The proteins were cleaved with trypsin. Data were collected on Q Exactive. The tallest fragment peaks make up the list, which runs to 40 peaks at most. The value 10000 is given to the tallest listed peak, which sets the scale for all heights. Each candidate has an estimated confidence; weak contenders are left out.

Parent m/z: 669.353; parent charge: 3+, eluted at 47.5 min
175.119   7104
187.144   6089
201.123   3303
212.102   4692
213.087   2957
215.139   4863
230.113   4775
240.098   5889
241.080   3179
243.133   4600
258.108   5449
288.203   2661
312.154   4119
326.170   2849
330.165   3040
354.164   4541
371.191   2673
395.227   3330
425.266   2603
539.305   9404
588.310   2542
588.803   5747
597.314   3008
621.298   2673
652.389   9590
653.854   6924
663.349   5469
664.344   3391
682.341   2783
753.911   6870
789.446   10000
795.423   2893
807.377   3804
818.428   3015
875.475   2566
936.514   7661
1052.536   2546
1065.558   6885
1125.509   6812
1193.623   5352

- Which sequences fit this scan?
  QELESLLQEFHINHIR (very high)

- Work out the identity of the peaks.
  175.119 y1 | 288.203 y2 | 425.266 y3 | 539.305 y4 | 652.389 y5 | 789.446 y6 | 395.227 y6^2 | 936.514 y7 | 1065.558 y8 | 1193.623 y9 | 597.314 y9^2 | 653.854 y10^2 | 753.911 y12^2 | 818.428 y13^2 | 258.108 b2 | 371.191 b3 | 588.310 y9-H2O^2 | 588.803 y9-NH3^2 | 240.098 b2-H2O | 241.080 b2-NH3 | 354.164 b3-NH3 | 682.341 b6-H2O | 795.423 b7-H2O | 230.113 a2 | 663.349 p-H2O^3 | 201.123 internal-SL | 215.139 internal-EL-CO | 243.133 internal-EL | 312.154 internal-LES-H2O | 330.165 internal-LES

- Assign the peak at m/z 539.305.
  It is y4 at m/z 539.305: the last 4 residues (NHIR), charge 1+.

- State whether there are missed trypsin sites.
  No missed cleavages.

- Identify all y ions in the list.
  y1, y2, y3, y4, y5, y6, y7, y8, y9, y10, y12 and y13.